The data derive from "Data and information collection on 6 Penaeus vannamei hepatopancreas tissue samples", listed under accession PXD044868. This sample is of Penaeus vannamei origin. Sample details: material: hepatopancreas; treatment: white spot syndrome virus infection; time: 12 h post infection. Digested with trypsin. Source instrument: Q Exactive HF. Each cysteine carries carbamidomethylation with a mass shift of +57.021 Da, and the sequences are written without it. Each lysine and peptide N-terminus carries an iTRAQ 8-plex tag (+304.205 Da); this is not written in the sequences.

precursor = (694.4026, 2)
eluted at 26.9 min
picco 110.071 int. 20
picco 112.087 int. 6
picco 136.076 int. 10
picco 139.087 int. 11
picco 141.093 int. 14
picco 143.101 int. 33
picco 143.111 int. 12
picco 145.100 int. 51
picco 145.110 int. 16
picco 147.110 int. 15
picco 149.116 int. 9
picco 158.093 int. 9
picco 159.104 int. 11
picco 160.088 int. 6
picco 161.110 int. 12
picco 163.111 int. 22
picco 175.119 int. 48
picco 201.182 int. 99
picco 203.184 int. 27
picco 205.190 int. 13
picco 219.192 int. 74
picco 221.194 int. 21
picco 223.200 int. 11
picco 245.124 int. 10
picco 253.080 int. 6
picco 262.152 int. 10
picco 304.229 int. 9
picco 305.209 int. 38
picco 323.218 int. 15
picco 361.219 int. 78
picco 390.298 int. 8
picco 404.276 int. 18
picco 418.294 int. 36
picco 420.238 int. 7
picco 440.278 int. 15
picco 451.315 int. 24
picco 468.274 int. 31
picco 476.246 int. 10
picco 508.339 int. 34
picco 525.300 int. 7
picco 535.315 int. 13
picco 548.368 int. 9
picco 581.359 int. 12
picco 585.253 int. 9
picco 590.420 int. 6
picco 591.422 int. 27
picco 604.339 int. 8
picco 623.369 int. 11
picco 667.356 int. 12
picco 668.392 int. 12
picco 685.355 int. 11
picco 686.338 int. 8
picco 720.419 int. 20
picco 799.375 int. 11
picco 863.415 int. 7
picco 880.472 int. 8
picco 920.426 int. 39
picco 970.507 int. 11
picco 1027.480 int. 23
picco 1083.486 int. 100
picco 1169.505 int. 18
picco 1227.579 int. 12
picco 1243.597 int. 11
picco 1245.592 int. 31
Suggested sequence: IYSPDGK [highly likely]
Chemical formula: C49[13C]14H102N14[15N]2O18 | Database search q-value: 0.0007 | Species: Penaeus vannamei
Fragment ions: immonium Y = 136.076, a1 = 390.298, b1 = 418.294, y1 = 451.315, y2 = 508.339, b2 = 581.359, y3 = 623.369, b3 = 668.392, y4 = 720.419, b5 = 880.472, y6 = 970.507
Probably mixed in: YGCNIDVSR (2+, m/z 694.35): y1 = 175.119, y2 = 262.152, y3 = 361.219, y4 = 476.246, b2 = 525.300, b4 = 799.375, y8 = 920.426, b6 = 1027.480